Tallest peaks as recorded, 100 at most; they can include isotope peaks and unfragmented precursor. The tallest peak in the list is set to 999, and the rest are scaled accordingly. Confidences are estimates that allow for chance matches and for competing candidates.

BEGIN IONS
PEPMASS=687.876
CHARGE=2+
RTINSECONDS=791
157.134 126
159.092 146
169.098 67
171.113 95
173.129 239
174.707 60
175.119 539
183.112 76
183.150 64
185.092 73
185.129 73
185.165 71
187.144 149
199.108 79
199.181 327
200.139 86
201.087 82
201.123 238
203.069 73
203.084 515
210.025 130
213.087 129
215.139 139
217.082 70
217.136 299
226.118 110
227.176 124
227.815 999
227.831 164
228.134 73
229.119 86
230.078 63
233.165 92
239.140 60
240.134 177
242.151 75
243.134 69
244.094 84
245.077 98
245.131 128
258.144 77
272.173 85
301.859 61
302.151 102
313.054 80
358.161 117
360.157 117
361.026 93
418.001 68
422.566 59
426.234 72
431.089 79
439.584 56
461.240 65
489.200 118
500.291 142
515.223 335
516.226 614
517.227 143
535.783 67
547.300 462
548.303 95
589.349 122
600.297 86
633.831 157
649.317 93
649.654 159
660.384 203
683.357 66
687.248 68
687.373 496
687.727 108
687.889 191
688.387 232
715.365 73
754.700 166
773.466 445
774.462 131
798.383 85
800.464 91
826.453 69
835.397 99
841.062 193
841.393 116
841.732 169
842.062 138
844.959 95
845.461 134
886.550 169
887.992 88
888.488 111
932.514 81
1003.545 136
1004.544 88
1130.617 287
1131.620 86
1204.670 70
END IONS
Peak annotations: 175.119 y1, 547.300 y5, 660.384 y6, 773.466 y7, 886.550 y8, 1130.617 y10, 245.131 b2, 360.157 b3, 489.200 b4, 715.365 b6, 217.136 a2, 687.373 a6, 302.151 int. PGF, 358.161 int. LDE, 548.303 y5 M+1, 774.462 y7 M+1, 1131.620 y10 M+1
Possible identities:
1. MLDEILIPGFAR (0.99)
Elemental formula: C63H103N15O17S; Share of listed intensity explained: 27%; Bond coverage: 7 of 11; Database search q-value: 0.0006

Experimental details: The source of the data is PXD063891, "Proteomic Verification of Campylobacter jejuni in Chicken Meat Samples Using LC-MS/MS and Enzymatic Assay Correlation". Conditions of this sample: material: bacterial colonies isolated from retail chicken meat; medium: selective agar, microaerobic, 37 °C; extract: whole-cell lysate, in-gel trypsin digest. The proteins underwent trypsin digestion. The spectra were recorded on Orbitrap Exploris 240.